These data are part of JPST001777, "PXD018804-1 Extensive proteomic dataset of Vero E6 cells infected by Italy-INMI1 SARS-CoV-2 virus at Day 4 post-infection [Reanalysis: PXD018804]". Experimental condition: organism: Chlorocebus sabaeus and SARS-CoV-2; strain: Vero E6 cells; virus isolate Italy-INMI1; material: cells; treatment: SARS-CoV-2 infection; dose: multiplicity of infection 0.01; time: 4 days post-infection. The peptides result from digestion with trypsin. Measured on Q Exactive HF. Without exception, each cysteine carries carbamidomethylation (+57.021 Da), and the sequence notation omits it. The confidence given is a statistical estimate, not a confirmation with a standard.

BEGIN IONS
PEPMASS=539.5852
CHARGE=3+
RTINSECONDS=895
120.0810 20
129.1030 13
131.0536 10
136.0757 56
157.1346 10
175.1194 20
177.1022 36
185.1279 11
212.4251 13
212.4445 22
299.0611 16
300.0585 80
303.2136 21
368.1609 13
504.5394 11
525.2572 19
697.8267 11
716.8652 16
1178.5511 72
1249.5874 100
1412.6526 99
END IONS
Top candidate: GFYAEGSRGGSQASSR
Certainty: 0.90
Monoisotopic mass: 1615.7339 Da
Precursor mass error: -0.1 ppm
Order taken from the database: G1-F2, G6-S15
Marked peaks:
120.08 imm(F)
136.08 imm(Y)
175.12 y1
177.10 a2
368.16 b3
525.26 y11²⁺
697.83 y14-H2O²⁺
1178.55 y12
1249.59 y13
1412.65 y14